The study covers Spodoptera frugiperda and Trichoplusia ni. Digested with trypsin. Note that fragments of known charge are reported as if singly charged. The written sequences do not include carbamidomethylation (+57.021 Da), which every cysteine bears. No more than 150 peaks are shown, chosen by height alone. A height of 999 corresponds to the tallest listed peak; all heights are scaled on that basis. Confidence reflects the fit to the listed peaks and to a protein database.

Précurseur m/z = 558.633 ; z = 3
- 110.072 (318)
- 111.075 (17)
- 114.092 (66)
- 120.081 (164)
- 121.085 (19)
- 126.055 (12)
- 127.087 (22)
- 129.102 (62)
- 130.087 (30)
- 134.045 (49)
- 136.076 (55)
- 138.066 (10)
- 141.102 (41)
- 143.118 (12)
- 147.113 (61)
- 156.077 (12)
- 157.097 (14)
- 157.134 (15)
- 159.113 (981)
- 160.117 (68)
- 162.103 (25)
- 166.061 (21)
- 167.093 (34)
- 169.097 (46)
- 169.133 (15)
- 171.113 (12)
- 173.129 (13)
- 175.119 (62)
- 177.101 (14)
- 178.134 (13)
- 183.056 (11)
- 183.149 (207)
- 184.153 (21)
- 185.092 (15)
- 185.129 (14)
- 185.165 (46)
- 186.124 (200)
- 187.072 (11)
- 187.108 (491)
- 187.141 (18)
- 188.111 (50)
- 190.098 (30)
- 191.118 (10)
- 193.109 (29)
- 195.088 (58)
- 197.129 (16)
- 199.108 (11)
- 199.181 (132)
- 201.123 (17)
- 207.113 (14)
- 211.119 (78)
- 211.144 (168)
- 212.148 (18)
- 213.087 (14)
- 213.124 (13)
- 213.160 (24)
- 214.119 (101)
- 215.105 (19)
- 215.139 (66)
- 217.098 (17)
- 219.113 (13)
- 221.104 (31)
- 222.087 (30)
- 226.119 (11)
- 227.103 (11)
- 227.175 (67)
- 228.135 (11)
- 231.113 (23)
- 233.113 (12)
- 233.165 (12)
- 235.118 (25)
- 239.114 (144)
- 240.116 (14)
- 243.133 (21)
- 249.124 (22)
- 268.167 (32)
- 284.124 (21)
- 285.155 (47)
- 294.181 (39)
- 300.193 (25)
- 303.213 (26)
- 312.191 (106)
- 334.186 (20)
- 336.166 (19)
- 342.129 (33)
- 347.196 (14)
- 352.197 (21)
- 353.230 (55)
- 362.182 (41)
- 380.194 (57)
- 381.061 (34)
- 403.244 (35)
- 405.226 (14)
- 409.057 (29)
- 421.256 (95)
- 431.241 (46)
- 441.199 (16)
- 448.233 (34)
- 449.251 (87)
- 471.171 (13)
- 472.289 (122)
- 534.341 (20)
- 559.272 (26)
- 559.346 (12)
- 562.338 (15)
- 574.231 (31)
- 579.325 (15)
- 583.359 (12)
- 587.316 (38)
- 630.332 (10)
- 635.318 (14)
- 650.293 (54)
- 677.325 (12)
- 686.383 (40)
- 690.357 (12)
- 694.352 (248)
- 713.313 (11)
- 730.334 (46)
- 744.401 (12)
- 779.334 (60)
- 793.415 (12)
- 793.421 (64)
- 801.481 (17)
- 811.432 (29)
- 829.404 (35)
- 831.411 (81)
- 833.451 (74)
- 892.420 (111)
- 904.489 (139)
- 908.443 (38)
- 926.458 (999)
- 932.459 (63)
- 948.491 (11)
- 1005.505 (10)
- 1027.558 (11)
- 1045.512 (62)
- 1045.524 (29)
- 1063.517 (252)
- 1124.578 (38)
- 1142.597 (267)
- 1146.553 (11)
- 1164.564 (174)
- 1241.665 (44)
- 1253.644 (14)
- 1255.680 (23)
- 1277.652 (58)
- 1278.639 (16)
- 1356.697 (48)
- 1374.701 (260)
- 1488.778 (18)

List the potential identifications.
SVIPLTHPVRPEDVD
Probability correct: 99%
Lower-ranked matches: none

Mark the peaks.
110.072 imm(H), 111.075 imm(H) 13C, 134.045 y1, 159.113 a2, 160.117 a2 13C, 169.097 b2-H2O, 169.133 int(PV-CO), 183.149 int(IP-CO), 184.153 int(IP-CO) 13C, 185.165 int(VI-CO), 187.108 b2, 188.111 b2 13C, 197.129 int(PV), 199.108 int(PE-CO), 211.119 int(TH-CO), 211.144 int(IP), 212.148 int(IP) 13C, 213.160 int(VI), 215.105 y2-H2O, 215.139 int(LT), 221.104 int(TH-H2O), 227.103 int(PE), 233.113 y2, 235.118 int(HP), 239.114 int(TH), 240.116 int(TH) 13C, 294.181 int(PLT-H2O), 300.193 b3, 312.191 int(PLT), 334.186 int(HPV), 336.166 int(THP), 342.129 int(PED), 352.197 int(LTH), 353.230 int(PVR), 441.199 int(PEDV), 449.251 int(PLTH), 574.231 y5, 579.325 int(PVRPE), 694.352 int(PVRPED), 713.313 y6-NH3, 730.334 y6, 744.401 y13²⁺, 829.404 y7, 908.443 y8-H2O, 926.458 y8, 1045.512 y9-H2O, 1063.517 y9, 1146.553 y10-H2O, 1164.564 y10, 1277.652 y11, 1356.697 y12-H2O, 1374.701 y12

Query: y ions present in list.
y1, y2, y5, y6, y7, y8, y9, y10, y11, y12 and y13.

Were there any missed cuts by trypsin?
None were missed.